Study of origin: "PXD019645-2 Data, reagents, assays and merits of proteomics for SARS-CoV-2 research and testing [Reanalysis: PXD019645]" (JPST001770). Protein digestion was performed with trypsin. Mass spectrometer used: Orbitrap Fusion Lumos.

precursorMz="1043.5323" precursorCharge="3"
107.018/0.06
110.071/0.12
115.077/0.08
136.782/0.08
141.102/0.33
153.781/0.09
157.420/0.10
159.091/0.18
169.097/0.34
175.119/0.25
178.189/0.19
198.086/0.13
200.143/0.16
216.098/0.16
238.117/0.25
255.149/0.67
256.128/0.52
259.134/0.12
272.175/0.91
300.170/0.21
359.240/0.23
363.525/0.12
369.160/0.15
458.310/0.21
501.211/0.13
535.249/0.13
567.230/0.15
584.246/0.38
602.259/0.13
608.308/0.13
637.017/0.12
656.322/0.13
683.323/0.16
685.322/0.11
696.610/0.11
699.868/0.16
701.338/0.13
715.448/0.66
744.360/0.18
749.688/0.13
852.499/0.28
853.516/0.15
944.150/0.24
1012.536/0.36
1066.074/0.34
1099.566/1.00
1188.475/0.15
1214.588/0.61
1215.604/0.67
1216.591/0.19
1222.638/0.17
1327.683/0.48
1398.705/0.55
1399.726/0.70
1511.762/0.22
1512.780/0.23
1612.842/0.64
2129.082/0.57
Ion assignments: 175.119 is y1, 359.240 is y3, 458.310 is y4, 715.448 is y7, 852.499 is y8, 1012.536 is y9, 1099.566 is y10, 1214.588 is y11, 1327.683 is y12, 1398.705 is y13, 699.868 is y13^2, 1612.842 is y15, 2129.082 is y20, 300.170 is b2, 272.175 is a2, 141.102 is internal PA-CO, 169.097 is internal PA, 198.086 is internal NT-H2O, 216.098 is internal NT, 238.117 is internal PAS-H2O, 256.128 is internal PAS, 501.211 is internal PASMN, 602.259 is internal PASMNT, 110.071 is Imm-H, 159.091 is Imm-W
Top candidate: WLPASMNTVSTQSLTLAIDSC(+57.02)HGTVVALR (fairly confident, 90%)
Formula: C135H222N38O43S2
Calculated mass: 3127.5794 Da
Share of listed intensity explained: 58%
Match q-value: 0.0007
Neutral mass: 3127.575 Da